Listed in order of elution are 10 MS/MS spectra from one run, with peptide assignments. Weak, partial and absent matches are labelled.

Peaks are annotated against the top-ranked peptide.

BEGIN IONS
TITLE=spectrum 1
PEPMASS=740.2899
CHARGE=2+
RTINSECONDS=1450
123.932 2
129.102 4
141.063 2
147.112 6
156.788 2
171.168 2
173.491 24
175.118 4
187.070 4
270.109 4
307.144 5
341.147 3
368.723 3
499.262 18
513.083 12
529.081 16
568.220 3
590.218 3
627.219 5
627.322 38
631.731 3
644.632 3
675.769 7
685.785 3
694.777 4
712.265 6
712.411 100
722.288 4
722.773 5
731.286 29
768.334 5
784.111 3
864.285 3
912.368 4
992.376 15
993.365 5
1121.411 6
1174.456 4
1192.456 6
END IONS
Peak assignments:
147.112  y1
307.144  y2
568.220  y4
768.334  y6
992.376  y8
1121.411  y9
1192.456  y10
675.769  y12^2
187.070  b2
912.368  b9
129.102  y1-18
1174.456  y10-18
270.109  b3-18
341.147  b4-18
731.286  precursor-18^2
Plausible peptides:
- EGTAESDTVC(cam)TC(cam)K with a sodium ion in place of a proton (+21.982 Da) (unlocalised) (prob. 0.90)

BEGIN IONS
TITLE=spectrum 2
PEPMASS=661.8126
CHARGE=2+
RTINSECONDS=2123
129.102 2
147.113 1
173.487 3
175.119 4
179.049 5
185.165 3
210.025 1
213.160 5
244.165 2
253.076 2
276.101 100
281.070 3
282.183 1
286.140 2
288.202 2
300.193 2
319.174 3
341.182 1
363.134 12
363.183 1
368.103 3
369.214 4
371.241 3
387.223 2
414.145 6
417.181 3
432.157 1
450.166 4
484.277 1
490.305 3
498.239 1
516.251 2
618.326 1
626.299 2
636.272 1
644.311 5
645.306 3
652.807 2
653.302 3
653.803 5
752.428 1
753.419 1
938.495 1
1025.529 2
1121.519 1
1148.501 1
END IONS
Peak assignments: no ion series assigned
Plausible peptides: unidentified

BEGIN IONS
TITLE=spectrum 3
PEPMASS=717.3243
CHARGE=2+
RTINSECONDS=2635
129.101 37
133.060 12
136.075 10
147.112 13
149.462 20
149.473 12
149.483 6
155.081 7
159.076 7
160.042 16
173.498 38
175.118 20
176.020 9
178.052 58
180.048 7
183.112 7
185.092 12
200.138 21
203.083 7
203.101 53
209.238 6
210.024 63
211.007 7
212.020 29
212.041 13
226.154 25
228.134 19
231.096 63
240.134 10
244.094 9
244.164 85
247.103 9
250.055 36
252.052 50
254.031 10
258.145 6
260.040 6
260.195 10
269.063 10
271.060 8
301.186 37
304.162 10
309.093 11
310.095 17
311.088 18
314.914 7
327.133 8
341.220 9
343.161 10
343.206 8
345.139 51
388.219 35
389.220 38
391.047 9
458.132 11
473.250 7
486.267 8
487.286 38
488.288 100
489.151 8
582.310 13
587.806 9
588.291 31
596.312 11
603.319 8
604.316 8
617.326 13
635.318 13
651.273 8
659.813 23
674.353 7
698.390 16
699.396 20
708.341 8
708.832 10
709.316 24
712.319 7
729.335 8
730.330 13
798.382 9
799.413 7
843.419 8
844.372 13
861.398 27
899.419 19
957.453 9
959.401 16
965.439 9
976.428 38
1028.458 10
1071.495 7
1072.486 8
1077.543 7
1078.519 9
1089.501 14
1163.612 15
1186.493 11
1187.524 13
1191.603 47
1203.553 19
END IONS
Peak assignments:
133.060  y1
247.103  y2
488.288  y4
617.326  y5
861.398  y7
976.428  y8
1089.501  y9
1203.553  y10
231.096  b2
345.139  b3
1187.524  b10
343.161  y3-17
729.335  y6-17
844.372  y7-17
959.401  y8-17
1071.495  y9-18
1072.486  y9-17
327.133  b3-18
203.101  a2
Plausible peptides:
- TENLDDEEKLNN (prob. 0.99)

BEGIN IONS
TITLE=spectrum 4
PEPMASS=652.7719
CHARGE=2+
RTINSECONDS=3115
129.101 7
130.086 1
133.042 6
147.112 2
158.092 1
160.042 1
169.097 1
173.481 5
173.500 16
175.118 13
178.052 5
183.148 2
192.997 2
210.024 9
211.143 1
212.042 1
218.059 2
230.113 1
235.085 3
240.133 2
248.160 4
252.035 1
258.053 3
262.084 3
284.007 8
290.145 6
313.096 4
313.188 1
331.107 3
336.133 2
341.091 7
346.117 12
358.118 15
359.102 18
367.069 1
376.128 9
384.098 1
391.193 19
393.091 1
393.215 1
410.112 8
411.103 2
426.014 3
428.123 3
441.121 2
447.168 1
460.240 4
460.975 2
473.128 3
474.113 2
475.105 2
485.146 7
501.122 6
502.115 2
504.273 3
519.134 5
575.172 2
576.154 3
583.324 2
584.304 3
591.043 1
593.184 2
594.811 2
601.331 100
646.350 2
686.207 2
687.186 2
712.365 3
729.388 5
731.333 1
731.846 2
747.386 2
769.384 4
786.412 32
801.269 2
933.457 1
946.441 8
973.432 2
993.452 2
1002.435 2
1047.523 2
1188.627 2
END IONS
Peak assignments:
175.118  y1
290.145  y2
391.193  y3
504.273  y4
601.331  y5
729.388  y6
786.412  y7
946.441  y8
258.053  b2
359.102  b3
519.134  b4
576.154  b5
801.269  b7
158.092  y1-17
583.324  y5-18
584.304  y5-17
712.365  y6-17
769.384  y7-17
341.091  b3-18
501.122  b4-18
686.207  b6-18
687.186  b6-17
133.042  a1
331.107  a3
183.148  internal PI-28
211.143  internal PI
218.059  internal C(cam)G
262.084  internal TC(cam)
346.117  internal C(cam)GQ
447.168  internal TC(cam)GQ
Plausible peptides:
- C(cam)N(-nh3)TC(cam)GQPITDR (prob. 0.75)

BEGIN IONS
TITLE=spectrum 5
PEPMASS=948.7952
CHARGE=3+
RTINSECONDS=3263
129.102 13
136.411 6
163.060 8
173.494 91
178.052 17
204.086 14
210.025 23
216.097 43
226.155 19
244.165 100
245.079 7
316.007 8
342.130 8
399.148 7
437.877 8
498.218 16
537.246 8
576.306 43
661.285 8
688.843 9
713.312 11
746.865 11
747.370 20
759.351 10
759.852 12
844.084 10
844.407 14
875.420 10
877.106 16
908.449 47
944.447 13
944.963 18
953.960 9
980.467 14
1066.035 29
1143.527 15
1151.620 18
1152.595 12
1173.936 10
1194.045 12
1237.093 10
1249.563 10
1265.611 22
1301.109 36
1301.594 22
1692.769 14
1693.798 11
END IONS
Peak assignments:
244.165  y2
576.306  y11^2
746.865  y14^2
1066.035  y20^2
216.097  b2
713.312  b7
1692.769  b16
129.102  y1-18
226.155  y2-18
908.449  y9-18
342.130  internal PED
399.148  internal GPED
747.370  y14^2+i
Plausible peptides:
- SQVGPEDPKGQVEPEDPKGQVGPEDPK via the M+1 peak (prob. 0.60)

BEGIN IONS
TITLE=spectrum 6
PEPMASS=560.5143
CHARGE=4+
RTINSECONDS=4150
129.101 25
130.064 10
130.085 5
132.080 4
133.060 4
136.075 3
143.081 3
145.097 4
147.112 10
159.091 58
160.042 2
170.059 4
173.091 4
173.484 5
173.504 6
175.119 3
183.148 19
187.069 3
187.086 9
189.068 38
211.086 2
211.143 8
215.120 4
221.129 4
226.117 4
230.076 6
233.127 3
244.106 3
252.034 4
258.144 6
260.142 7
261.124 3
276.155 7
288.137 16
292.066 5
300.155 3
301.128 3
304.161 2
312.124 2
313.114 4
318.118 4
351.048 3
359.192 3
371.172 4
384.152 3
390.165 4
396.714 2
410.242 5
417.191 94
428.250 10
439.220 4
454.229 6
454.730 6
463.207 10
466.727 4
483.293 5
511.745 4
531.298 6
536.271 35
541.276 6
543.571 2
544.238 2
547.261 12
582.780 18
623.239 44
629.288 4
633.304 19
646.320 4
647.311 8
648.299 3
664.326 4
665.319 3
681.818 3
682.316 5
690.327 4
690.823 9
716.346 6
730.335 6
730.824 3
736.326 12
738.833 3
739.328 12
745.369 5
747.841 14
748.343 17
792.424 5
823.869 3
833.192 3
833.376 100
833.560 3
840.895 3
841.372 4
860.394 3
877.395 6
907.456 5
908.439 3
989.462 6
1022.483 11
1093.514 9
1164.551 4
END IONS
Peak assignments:
147.112  y1
276.155  y2
439.220  y3
536.271  y4
664.326  y5
792.424  y6
396.714  y6^2
907.456  y7
454.229  y7^2
1022.483  y8
511.745  y8^2
1093.514  y9
547.261  y9^2
1164.551  y10
582.780  y10^2
633.304  y11^2
690.327  y12^2
747.841  y13^2
428.250  b4
745.369  b6
860.394  b7
129.101  y1-18
130.085  y1-17
258.144  y2-18
646.320  y5-18
647.311  y5-17
681.818  y12-17^2
738.833  y13-18^2
739.328  y13-17^2
410.242  b4-18
541.276  b5-18
300.155  internal LGE
390.165  internal PYE
136.075  Y immonium
159.091  W immonium
454.730  y7^2+i
748.343  y13^2+i
Plausible peptides:
- KLGEMWN(deam)NTAADDKQPYEK (prob. 0.90)
- KLGEMWNN(deam)TAADDKQPYEK (prob. 0.10)
Localization is not certain.

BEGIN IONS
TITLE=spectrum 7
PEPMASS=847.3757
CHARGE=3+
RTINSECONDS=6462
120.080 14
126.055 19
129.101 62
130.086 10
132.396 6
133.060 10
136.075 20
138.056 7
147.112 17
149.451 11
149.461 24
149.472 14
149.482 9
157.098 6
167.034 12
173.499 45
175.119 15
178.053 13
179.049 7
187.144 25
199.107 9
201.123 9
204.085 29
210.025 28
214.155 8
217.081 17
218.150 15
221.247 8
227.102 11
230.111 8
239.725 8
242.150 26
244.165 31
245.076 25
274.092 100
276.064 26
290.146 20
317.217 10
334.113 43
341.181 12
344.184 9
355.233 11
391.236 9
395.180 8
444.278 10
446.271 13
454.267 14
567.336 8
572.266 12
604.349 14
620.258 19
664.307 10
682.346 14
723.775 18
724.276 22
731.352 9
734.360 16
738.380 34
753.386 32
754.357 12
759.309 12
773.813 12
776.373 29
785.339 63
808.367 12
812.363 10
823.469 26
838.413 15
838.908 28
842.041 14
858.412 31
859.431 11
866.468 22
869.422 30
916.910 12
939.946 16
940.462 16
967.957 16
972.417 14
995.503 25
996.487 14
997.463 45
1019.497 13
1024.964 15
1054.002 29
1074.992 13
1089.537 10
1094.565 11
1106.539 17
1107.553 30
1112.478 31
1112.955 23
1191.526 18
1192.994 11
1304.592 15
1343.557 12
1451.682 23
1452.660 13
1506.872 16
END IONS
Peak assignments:
147.112  y1
218.150  y2
317.217  y3
682.346  y6
753.386  y7
866.468  y8
995.503  y9
1094.565  y10
916.910  y16^2
1074.992  y19^2
245.076  b2
723.775  b12^2
129.101  y1-18
130.086  y1-17
201.123  y2-17
217.081  a2
120.080  F immonium
136.075  Y immonium
724.276  b12^2+i
Plausible peptides:
- DEFTNTC(cam)PSDKEVEIAYSDVAK plus a sodium ion in place of a proton (+21.982 Da), site not determined (prob. 0.90)

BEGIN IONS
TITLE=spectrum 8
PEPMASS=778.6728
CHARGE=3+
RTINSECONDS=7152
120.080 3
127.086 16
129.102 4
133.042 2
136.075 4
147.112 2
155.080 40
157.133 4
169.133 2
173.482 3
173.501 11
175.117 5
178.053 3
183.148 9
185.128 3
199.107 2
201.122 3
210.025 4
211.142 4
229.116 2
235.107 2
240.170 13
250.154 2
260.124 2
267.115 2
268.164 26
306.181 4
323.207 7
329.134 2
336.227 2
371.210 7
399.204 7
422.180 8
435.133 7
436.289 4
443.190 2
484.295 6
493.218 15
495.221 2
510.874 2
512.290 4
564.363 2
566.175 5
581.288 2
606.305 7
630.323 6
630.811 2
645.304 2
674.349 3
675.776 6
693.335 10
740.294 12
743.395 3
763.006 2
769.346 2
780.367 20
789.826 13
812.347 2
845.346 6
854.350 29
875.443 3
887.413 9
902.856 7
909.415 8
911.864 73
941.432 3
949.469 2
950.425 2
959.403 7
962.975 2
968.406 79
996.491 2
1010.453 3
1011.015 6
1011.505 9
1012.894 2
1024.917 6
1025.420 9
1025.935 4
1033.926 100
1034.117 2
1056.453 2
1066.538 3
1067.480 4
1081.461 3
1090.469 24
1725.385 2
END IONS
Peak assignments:
175.117  y1
422.180  y3
493.218  y4
606.305  y5
693.335  y6
780.367  y7
909.415  y8
1010.453  y9
1067.480  y10
740.294  y13^2
789.826  y14^2
854.350  y15^2
911.864  y16^2
968.406  y17^2
1033.926  y18^2
1090.469  y19^2
155.080  b2
268.164  b3
399.204  b4
512.290  b5
845.346  y15-18^2
902.856  y16-18^2
959.403  y17-18^2
1024.917  y18-18^2
1025.420  y18-17^2
1081.461  y19-18^2
250.154  b3-18
127.086  a2
240.170  a3
371.210  a4
484.295  a5
157.133  internal LA-28
183.148  internal PI-28
185.128  internal LA
201.122  internal SL
211.142  internal PI
229.116  internal LD
260.124  internal TGT
133.042  C(cam) immonium
Plausible peptides:
- GPIMLDEVEC(cam)TGTESSLASC(cam)R, carrying a sodium ion in place of a proton (+21.982 Da) at an undetermined site (prob. 0.90)

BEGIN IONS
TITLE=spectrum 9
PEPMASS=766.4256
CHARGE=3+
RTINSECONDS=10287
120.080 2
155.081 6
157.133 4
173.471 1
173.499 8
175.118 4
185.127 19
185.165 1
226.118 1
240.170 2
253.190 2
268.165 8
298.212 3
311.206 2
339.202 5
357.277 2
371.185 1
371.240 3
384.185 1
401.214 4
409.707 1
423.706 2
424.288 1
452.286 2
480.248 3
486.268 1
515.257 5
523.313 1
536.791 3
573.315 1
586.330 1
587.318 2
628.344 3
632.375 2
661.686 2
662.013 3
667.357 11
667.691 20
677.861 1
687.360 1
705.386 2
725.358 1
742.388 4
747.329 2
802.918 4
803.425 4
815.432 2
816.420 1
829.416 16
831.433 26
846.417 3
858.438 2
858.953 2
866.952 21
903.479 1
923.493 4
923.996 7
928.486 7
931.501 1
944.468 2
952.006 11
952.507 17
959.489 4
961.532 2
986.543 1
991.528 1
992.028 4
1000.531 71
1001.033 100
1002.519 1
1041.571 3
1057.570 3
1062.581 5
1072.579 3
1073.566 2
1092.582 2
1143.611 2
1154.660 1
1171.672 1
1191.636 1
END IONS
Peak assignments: no ion series assigned
Plausible peptides: no confident match

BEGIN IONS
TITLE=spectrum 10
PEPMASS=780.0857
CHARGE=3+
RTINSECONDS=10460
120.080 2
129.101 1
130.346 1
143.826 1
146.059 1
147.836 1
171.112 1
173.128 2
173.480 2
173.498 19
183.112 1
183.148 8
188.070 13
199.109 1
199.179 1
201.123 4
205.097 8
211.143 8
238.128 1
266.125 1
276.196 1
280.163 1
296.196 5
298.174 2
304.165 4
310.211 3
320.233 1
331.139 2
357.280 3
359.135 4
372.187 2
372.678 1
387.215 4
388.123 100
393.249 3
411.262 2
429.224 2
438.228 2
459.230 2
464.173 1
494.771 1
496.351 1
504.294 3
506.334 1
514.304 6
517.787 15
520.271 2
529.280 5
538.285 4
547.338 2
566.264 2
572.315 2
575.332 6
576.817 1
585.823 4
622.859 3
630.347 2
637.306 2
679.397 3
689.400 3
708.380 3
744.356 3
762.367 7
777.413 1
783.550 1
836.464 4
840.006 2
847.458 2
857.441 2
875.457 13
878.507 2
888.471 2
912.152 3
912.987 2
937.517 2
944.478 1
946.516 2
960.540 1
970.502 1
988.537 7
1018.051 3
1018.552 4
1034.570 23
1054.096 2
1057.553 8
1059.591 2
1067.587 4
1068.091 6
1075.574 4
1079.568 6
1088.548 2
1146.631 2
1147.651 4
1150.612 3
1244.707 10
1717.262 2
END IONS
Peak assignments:
205.097  y1
304.165  y2
514.304  y4
708.380  y6
1079.568  y10
1150.612  y11
372.187  b3
762.367  b7
875.457  b8
438.228  b8^2
988.537  b9
494.771  b9^2
1075.574  b10
538.285  b10^2
630.347  b12^2
912.987  b18^2
1018.051  b20^2
1067.587  b21^2
120.080  b2-18^2
744.356  b7-18
372.678  b7-18^2
857.441  b8-18
429.224  b8-18^2
970.502  b9-18
1057.553  b10-18
529.280  b10-18^2
585.823  b11-18^2
847.458  a8
960.540  a9
266.125  internal AGH
310.211  internal PLV
1018.552  b20^2+i
1068.091  b21^2+i
Plausible peptides:
- KQDTTSTIISIASNVAGHPLVW (prob. 0.99)

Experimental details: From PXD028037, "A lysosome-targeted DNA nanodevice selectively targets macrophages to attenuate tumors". Derived from Mus musculus. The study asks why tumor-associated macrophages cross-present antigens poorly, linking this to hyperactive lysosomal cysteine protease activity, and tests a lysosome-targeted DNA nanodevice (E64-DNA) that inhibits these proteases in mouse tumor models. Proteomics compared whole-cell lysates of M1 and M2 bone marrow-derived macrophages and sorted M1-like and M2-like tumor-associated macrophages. Protease: trypsin. Fragmentation: HCD; instrument: Orbitrap Fusion Lumos.